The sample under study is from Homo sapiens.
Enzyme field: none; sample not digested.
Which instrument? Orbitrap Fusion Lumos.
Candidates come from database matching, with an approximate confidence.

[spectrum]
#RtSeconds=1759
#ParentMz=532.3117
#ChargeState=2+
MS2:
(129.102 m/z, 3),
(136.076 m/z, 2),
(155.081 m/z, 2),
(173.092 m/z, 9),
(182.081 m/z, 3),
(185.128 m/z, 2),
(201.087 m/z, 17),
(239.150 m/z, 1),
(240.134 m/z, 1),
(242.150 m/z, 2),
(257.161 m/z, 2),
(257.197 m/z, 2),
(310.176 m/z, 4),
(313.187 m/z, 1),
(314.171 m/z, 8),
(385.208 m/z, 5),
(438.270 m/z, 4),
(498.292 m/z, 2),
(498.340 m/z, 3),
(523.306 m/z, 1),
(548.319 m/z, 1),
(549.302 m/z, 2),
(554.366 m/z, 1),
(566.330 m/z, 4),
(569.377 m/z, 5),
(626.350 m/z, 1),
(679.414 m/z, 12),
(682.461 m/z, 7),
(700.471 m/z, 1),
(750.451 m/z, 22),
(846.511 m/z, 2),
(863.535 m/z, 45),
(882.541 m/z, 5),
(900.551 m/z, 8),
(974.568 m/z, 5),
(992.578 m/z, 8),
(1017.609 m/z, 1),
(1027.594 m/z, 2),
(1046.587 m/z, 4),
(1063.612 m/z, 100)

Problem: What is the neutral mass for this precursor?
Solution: 1062.609 Da, which is the difference m/z − 1.00728 multiplied by 2.

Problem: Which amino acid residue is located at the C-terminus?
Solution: Tyrosine, i.e. Y.

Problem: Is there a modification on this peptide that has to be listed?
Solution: No modifications to list.

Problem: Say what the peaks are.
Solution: 1063.61 parent, 863.54 y7, 750.45 y6, 201.09 b2, 679.41 y5, 173.09 a2, 314.17 b3, 992.58 y8, 974.57 y8-H2O, 882.54 b8, 385.21 b4, 566.33 y4, 438.27 y3, 310.18 y2, 498.34 internal LQKK, 182.08 y1, 257.20 internal KK, 846.51 y7-NH3, 242.15 internal LQ, 136.08 imm(Y), 185.13 internal LA, 257.16 internal QK, 498.29 b5, 549.30 y4-NH3, 313.19 internal ALQ, 548.32 y4-H2O, 523.31 parent-H2O²⁺, 626.35 b6

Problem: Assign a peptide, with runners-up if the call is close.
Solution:
- AELALQKKY | 99%

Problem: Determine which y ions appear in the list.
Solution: y1, y2, y3, y4, y5, y6, y7 and y8.

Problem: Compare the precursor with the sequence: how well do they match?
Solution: The calculated m/z comes out at 532.3109, for an error of +1.4 ppm.

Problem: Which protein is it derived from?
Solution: Pre-mRNA-splicing regulator WTAP (WTAP, Q15007), residues 185 to 193.

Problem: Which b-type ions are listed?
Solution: b2, b3, b4, b5, b6 and b8.